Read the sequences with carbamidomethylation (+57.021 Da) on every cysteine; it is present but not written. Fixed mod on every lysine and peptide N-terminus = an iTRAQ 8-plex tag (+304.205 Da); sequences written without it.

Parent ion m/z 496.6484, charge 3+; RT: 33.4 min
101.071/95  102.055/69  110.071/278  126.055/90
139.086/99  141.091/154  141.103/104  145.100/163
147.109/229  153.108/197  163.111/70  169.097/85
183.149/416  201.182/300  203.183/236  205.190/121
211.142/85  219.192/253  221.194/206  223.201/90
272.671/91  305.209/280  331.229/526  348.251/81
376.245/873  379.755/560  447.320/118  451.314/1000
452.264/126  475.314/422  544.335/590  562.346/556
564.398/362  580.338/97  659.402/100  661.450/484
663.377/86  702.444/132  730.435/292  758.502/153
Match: AVSPAPPIK (almost certain)
Elemental formula: C55[13C]14H118N16[15N]2O17
Monoisotopic mass: 1486.9333 Da
Precursor mass error: -6.6 ppm
Source protein: NADH dehydrogenase [ubiquinone] 1 alpha subcomplex subunit 7 (NDUFA7, A0A452DZI9)
Location: 107-115
Marked peaks: internal PA (169.10) | internal PI-CO (183.15) | internal PI (211.14) | whole tag (305.21) | y3++ (331.23) | a1 (348.25) | b1 (376.25) | y4++ (379.76) | a2 (447.32) | y1 (451.31) | b2 (475.31) | b3-H2O (544.34) | b3 (562.35) | y2 (564.40) | b4 (659.40) | y3 (661.45) | a5 (702.44) | b5 (730.44) | y4 (758.50)

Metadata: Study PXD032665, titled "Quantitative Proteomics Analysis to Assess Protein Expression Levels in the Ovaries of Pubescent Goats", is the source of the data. The sample was taken from Capra hircus. Conditions of this sample: strain: Anhui white goat; material: ovary; itraq mix: prepubertal and pubertal ovaries. The peptides come from proteins digested with trypsin. Spectrometer: Q Exactive HF.